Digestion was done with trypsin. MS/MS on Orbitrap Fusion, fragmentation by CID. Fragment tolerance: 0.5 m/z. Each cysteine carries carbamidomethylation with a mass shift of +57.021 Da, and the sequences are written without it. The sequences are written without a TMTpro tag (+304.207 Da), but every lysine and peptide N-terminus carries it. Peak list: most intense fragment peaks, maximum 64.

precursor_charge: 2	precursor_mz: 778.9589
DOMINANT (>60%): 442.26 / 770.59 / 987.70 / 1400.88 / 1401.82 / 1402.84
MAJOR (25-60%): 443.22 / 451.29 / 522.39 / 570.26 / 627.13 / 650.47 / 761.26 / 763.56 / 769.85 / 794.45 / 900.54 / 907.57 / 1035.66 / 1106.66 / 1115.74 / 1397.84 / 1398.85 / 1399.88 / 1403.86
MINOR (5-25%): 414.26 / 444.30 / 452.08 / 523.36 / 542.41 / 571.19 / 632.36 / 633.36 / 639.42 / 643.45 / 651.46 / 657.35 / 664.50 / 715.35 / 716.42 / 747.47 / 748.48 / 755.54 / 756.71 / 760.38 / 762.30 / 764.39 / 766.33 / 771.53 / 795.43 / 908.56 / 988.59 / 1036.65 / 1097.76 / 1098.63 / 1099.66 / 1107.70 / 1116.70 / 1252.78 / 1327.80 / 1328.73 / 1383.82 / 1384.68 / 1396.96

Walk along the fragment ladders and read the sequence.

The precursor at m/z 778.9589, charge 2+, has a neutral mass of 1555.903 Da.

y ladder, starting at 19.018 for water plus a proton, read from the C-terminus:
y1 451.29: +432.27 = K(+304.21)
y2 522.39: +71.10 = A
y3 650.47: +128.08 = Q
y4 763.56: +113.09 = L/I
y5 900.54: +136.98 = H
y6 987.70: +87.16 = S
y7 1115.74: +128.04 = Q
How far from the last y ion to MH+? 441.17 = H with the terminal +304.21

Start at 1.007 (a proton) and follow the b series from the N-terminus:
b1 442.26: +441.25 = H with the terminal +304.21
b2 570.26: +128.00 = Q
b3 657.35: +87.09 = S
b4 794.45: +137.10 = H
b5 907.57: +113.12 = L/I
b6 1035.66: +128.09 = Q
b7 1106.66: +71.00 = A
End of the b ladder to MH+ - H2O: 432.24 = K(+304.21)

The peptide in the match is HQSHLQAK, at 1555.908 Da by calculation. Note that the steps do not separate L from I.

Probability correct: 0.99
Marked peaks: 414.26 (a1) | 442.26 (b1) | 451.29 (y1) | 522.39 (y2) | 523.36 (y2 13C) | 542.41 (a2) | 570.26 (b2) | 571.19 (b2 13C) | 632.36 (y3-18) | 633.36 (y3-17) | 639.42 (b3-18) | 650.47 (y3) | 651.46 (y3 13C) | 657.35 (b3) | 763.56 (y4) | 764.39 (y4 13C) | 769.85 (precursor-18^2) | 794.45 (b4) | 795.43 (b4 13C) | 900.54 (y5) | 907.57 (b5) | 908.56 (b5 13C) | 987.70 (y6) | 988.59 (y6 13C) | 1035.66 (b6) | 1036.65 (b6 13C) | 1097.76 (y7-18) | 1098.63 (y7-17) | 1099.66 (y7-17 13C) | 1106.66 (b7) | 1107.70 (b7 13C) | 1115.74 (y7) | 1116.70 (y7 13C)